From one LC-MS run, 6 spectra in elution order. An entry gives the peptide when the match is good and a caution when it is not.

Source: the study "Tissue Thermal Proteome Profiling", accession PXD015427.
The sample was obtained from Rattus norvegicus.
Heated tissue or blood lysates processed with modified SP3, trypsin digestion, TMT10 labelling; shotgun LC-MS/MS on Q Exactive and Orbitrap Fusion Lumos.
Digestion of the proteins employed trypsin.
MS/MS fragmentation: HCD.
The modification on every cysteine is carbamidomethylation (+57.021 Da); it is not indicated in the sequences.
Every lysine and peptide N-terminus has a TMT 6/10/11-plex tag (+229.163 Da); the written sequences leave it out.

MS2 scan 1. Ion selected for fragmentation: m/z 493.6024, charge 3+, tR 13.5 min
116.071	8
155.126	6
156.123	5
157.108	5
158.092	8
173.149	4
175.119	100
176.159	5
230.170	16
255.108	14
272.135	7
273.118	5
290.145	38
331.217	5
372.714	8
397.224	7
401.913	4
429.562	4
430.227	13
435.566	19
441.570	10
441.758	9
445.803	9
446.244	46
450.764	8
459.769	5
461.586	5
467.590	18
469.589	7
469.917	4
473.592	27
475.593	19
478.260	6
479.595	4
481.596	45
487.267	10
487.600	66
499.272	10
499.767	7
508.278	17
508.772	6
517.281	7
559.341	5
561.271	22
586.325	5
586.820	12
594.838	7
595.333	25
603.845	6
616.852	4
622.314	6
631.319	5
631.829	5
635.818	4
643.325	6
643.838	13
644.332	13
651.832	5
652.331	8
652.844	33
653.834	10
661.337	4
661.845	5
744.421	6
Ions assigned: y1 (175.119), y2 (290.145), y5++ (459.769), y6++ (517.281), b1 (331.217), b2 (446.244), b3 (561.271), b6++ (595.333), b7++ (652.844), y1-H2O (157.108), y1-NH3 (158.092), y2-H2O (272.135), y2-NH3 (273.118), y4-H2O (744.421), y4-H2O++ (372.714), y5-H2O++ (450.764), y6-H2O++ (508.278), y6-NH3++ (508.772), b6-H2O++ (586.325), b6-NH3++ (586.820), b7-H2O++ (643.838), b7-NH3++ (644.332), precursor-H2O+++ (487.600), intact tag (230.170)
Ranked matches:
1. TDDRKDDR (confidence 0.60)

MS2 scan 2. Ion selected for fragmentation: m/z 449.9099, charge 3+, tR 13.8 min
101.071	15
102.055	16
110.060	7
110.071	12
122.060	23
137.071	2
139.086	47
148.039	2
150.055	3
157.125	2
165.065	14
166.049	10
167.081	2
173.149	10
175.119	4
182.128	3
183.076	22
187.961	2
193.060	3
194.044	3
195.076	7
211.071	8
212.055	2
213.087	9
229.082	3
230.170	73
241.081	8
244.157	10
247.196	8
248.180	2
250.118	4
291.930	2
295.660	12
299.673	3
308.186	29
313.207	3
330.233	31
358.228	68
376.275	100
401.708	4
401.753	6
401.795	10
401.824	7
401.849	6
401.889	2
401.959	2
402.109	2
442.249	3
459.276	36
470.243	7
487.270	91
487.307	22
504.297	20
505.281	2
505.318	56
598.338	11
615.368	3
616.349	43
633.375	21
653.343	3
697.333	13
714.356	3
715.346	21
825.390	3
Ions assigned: -
Ranked matches: not identified

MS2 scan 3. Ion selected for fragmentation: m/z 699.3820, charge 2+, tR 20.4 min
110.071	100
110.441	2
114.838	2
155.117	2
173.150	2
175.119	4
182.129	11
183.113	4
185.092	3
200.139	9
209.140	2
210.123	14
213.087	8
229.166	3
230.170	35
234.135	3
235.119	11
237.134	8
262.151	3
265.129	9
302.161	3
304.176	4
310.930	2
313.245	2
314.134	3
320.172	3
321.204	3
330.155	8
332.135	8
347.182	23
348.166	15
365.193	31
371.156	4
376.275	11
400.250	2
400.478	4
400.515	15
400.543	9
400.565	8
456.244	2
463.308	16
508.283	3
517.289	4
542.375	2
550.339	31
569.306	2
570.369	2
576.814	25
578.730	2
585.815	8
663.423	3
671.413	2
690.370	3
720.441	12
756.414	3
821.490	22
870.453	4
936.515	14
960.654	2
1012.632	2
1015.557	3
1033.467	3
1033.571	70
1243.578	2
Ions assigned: -
Ranked matches: no peptide assigned

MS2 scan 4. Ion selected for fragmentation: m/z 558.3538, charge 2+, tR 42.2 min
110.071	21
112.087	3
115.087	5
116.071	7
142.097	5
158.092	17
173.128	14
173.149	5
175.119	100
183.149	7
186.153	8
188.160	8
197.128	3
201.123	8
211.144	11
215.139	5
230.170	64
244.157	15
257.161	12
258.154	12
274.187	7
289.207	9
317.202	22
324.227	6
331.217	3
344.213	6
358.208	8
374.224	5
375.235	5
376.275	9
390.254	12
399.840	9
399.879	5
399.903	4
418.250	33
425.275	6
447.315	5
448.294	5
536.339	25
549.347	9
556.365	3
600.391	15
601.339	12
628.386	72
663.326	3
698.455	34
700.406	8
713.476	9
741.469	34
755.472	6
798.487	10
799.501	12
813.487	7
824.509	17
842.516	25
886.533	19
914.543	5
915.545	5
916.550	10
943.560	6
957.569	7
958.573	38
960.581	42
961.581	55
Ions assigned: y1 (175.119), y3 (375.235), y7 (799.501), b1 (317.202), b4 (628.386), b5 (741.469), y1-NH3 (158.092), y3-NH3 (358.208), a1 (289.207), a4 (600.391), a5 (713.476), precursor-H2O++ (549.347), int(IPTL) (425.275), immonium R-NH3 (112.087), intact tag (230.170)
Ranked matches:
1. SIPTLISR (confidence 0.25)

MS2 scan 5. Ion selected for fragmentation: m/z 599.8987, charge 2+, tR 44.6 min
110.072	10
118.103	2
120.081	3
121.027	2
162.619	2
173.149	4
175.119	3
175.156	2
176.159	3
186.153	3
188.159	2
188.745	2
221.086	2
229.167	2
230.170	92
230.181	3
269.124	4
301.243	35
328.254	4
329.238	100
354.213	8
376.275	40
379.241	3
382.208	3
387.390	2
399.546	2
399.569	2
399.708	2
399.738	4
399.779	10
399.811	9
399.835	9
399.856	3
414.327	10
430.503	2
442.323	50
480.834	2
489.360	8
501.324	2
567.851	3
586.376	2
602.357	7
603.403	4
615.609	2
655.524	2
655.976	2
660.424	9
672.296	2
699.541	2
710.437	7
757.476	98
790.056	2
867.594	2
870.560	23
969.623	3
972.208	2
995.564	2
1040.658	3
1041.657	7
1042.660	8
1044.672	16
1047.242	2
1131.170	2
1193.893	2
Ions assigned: y1 (376.275), y2 (489.360), y3 (603.403), y4 (660.424), y5 (757.476), y5++ (379.241), y6 (870.560), b1 (329.238), b2 (442.323), b5 (710.437), y3-NH3 (586.376), a1 (301.243), a2 (414.327), int(PGN) (269.124), int(IPGN) (382.208), intact tag (230.170)
Ranked matches:
1. VIPGNIK (confidence 0.90)

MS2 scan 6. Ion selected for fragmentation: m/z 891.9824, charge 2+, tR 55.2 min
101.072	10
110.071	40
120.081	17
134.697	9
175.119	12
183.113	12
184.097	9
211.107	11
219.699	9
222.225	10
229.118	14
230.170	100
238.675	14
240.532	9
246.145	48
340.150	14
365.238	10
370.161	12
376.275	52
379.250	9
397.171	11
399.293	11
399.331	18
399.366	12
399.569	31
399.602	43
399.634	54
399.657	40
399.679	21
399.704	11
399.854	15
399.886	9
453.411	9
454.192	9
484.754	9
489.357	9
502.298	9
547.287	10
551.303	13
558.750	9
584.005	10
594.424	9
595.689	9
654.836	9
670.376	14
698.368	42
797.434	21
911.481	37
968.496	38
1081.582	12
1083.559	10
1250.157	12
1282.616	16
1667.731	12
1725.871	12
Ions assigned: -
Ranked matches: no reliable match